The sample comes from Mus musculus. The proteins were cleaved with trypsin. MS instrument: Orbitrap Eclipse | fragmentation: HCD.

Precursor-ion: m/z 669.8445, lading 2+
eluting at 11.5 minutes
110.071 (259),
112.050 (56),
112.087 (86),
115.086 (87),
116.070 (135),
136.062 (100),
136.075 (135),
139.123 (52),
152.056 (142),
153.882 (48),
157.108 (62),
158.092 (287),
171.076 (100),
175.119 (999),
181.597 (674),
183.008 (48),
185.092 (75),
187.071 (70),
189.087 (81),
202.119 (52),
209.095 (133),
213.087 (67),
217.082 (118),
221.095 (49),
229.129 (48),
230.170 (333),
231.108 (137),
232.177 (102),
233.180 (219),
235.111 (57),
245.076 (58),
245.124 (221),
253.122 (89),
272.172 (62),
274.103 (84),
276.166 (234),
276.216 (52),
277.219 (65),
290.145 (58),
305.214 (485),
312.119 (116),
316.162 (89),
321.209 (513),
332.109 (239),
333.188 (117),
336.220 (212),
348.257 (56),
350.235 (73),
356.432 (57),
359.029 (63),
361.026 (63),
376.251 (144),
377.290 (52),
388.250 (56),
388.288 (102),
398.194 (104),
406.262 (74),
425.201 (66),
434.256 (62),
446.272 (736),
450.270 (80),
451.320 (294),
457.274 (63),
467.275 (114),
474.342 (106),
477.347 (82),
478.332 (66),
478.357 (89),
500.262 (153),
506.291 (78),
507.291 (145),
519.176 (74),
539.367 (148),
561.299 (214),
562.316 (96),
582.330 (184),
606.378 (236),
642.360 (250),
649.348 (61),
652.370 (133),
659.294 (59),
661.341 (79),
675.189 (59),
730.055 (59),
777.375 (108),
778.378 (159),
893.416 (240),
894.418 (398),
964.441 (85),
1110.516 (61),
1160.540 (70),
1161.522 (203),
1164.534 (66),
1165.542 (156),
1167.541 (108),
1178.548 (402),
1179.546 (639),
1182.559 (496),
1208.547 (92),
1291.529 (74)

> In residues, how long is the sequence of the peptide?
10 amino acid residues.

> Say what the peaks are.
{"y1 +R": 175.119, "y3 +AS": 333.188, "y4 +L": 446.272, "y5 +D": 561.299, "y7 +SE": 777.375, "b1 +[TMTpro]-A": 376.251, "b3 +GE": 562.316, "b4 +S": 649.348, "b6 +ED": 893.416, "y1-H2O": 157.108, "y1-NH3": 158.092, "y2-NH3": 245.124, "y3-NH3": 316.162, "a1": 348.257, "int(GES)": 274.103, "int(SED)": 332.109, "immonium R-NH3": 112.087, "intact tag": 305.214}

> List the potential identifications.
[TMTpro]-AGESEDLASR
Est. probability: 0.99

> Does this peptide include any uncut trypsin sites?
No site was missed.

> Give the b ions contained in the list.
b1, b3, b4 and b6.

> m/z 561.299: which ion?
You are looking at y5 at m/z 561.299, which corresponds to the last 5 residues (DLASR), charge 1+.